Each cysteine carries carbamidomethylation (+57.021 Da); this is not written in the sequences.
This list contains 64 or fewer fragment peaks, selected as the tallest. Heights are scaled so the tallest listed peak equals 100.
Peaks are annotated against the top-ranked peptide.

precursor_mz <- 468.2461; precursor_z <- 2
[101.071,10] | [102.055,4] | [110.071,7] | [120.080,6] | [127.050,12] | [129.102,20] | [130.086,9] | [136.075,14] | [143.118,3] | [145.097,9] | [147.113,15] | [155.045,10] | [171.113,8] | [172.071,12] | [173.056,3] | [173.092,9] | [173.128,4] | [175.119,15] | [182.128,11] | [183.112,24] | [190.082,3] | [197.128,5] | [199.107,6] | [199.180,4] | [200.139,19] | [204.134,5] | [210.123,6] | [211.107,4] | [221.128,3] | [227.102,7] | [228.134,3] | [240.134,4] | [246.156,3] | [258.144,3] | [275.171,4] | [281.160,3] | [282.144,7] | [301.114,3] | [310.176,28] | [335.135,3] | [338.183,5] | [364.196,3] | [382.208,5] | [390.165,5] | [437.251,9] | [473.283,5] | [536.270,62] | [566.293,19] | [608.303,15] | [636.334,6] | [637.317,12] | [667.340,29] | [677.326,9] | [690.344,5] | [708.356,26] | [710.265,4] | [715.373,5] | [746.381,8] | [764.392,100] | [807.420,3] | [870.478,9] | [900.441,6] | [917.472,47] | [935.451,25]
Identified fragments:
101.071,a1
102.055,immonium E
129.102,y1-H2O
130.086,y1-NH3
136.075,immonium Y
147.113,y1
200.139,a2
210.123,b2-H2O
211.107,b2-NH3
228.134,b2
281.160,b3-H2O
282.144,b3-NH3
310.176,y2
382.208,b4-H2O
390.165,int(PEY)
536.270,y4
608.303,b6-H2O
637.317,y5
690.344,y6-H2O
708.356,y6
807.420,y7
Best hit: QVATPEYK
Estimated probability: 0.99
Alternatives: none
Modifications: none; Mass error: +1.8 ppm; Share of listed intensity explained: 37%

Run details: Sample species: Nicotiana benthamiana. Experimental condition: material: leaf nuclear fractions and isolated Cajal bodies; extract: fluorescence-activated sorted nuclei and particles, crosslink reversed; method: label-free, Orbitrap Exploris 480, top20 HCD; pooled peak list. Proteins were subjected to digestion with trypsin. Fragment peaks have been charge-reduced to 1+ wherever their charge could be determined.